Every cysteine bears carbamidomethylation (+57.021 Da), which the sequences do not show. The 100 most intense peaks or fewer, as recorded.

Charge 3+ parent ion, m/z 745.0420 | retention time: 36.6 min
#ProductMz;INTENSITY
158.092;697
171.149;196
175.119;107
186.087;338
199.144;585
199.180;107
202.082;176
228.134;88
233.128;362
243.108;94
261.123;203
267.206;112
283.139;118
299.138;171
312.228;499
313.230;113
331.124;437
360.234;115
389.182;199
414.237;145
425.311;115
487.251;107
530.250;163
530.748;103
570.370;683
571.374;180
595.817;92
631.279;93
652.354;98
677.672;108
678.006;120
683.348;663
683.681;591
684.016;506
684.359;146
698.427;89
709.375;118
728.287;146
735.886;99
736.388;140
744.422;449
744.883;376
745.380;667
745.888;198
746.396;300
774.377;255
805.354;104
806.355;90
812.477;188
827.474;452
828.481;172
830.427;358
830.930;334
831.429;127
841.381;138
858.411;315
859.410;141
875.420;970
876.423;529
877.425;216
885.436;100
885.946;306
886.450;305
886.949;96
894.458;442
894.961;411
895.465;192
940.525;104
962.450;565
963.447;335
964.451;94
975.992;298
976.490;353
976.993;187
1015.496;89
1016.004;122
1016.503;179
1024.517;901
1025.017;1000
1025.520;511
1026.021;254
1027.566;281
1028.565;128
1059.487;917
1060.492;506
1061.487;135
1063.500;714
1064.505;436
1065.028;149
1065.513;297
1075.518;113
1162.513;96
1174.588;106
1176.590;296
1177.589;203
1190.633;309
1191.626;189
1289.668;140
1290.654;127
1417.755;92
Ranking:
- NAPYQNQNIYSQNQPLGRK, 99%
Mods: none
Molecular formula: C96H149N31O31
Theoretical neutral mass: 2232.1036 Da
Matched intensity: 44%
Bond coverage: 13 of 18
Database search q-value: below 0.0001
Neutral mass: 2232.104 Da
Order taken from the database: N1-A2, N6-Q7, P15-L16, G17-K19
Annotated peaks: 158.092: a2 | 186.087: b2 | 283.139: b3 | 360.234: y3 | 389.182: internal-PYQ | 570.370: y5 | 571.374: y5 iso1 | 595.817: y10++ | 631.279: internal-PYQNQ | 652.354: y11++ | 683.348: y17+++ | 683.681: y17+++ iso1 | 684.016: y17+++ iso2 | 698.427: y6 | 709.375: y12++ | 812.477: y7 | 830.427: y14++ | 830.930: y14++ iso1 | 831.429: y14++ iso2 | 885.946: y15-NH3++ | 886.450: y15-NH3++ iso1 | 886.949: y15-NH3++ iso2 | 894.458: y15++ | 894.961: y15++ iso1 | 895.465: y15++ iso2 | 940.525: y8 | 975.992: y16++ | 976.490: y16++ iso1 | 976.993: y16++ iso2 | 1015.496: y17-H2O++ | 1016.004: y17-NH3++ | 1016.503: y17-NH3++ iso1 | 1024.517: y17++ | 1025.017: y17++ iso1 | 1025.520: y17++ iso2 | 1026.021: y17++ iso3 | 1027.566: y9 | 1028.565: y9 iso1 | 1190.633: y10 | 1417.755: y12
Another precursor seems to contribute: VVILTSPSSGQSGQK, 2+, precursor 744.41. Ions: 199.144: b2 | 312.228: b3 | 425.311: b4 | 875.420: y9 | 962.450: y10 | 1063.500: y11 | 1176.590: y12 | 1289.668: y13

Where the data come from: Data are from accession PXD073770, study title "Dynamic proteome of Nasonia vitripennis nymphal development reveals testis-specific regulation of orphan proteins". Origin (species): Nasonia vitripennis. Proteins were proteolysed with trypsin. Which instrument? Q Exactive HF.